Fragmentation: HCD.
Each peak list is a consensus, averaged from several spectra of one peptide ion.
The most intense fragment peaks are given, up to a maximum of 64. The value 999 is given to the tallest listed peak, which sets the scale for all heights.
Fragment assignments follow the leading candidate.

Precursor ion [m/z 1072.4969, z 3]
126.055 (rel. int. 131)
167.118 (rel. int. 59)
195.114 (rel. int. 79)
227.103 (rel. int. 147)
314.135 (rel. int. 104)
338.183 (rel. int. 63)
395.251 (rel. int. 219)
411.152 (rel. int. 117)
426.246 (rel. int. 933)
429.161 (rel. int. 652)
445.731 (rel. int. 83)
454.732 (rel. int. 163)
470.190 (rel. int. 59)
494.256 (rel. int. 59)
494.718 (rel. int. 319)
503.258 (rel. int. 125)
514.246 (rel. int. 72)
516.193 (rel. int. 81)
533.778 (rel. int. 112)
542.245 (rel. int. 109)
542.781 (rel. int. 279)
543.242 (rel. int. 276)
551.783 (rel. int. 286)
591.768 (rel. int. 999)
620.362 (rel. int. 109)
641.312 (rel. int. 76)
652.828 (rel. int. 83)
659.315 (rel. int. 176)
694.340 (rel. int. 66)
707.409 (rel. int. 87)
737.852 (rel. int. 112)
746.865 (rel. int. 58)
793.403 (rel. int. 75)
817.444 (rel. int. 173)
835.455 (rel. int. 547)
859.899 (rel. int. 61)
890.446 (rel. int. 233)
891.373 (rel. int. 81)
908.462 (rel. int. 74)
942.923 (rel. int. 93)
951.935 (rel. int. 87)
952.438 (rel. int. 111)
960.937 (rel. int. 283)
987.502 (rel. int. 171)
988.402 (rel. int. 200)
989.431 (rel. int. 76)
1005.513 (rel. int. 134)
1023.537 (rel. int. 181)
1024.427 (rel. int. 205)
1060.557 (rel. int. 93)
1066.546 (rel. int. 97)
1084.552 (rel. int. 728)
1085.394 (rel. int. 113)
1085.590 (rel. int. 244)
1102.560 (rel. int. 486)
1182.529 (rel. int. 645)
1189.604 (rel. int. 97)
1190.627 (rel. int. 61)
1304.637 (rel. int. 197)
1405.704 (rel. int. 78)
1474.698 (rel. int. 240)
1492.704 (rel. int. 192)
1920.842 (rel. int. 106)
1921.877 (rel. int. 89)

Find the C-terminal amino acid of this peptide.
Residue: arginine (R).

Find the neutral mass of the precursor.
First m/z − 1.00728, then × 3: 3214.469 Da.

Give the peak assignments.
y4 at 426.246, y8 at 891.373, y9++ +P at 494.718, y10++ +P at 543.242, y11 +P at 1182.529, y11++ at 591.768, b2 +[iTRAQ4plex]-IH at 395.251, b4 +PQ at 620.362, b6 +SQ at 835.455, b8 +PQ at 1060.557, b9 +E at 1189.604, b10 +D at 1304.637, b10++ at 652.828, b11 +T at 1405.704, b12 +S at 1492.704, b12++ at 746.865, b14++ +PE at 859.899, b16 +SD at 1920.842, b16++ at 960.937, y8-H3PO4 at 793.403, y9-H3PO4 at 890.446, y9-H3PO4++ at 445.731, y10-H3PO4 at 987.502, y10-H3PO4++ at 494.256, y11-H3PO4 at 1084.552, y11-H3PO4++ at 542.781, b6-H2O at 817.444, b11-H2O++ at 694.340, b12-H2O at 1474.698, b12-H2O++ at 737.852, b16-H2O++ at 951.935, b16-NH3++ at 952.438, int(PP-CO) at 167.118, int(PP) at 195.114, int(PE) at 227.103, int(SPE) at 314.135, int(PESD) at 429.161, int(PQED) at 470.190, int(PPPPN) at 503.258, int(PESDI) at 542.245, b16 M+1 at 1921.877

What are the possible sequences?
  [iTRAQ4plex]-IHPQSQPQEDTSPESDIPPPPNSS[Phospho]PPGR, probable
  [iTRAQ4plex]-IHPQSQPQEDTSPESDIPPPPNS[Phospho]SPPGR, outside chance
Same sequence; the site is what is uncertain.

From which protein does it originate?
Neutrophil cytosol factor 2 (Ncf2, O70145), residues 301 to 328.

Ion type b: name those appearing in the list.
b2, b4, b6, b8, b9, b10, b11, b12, b14 and b16.

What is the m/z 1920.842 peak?
That's b16 at m/z 1920.842, in other words the first 16 residues (IHPQSQPQEDTSPESD), charge 1+.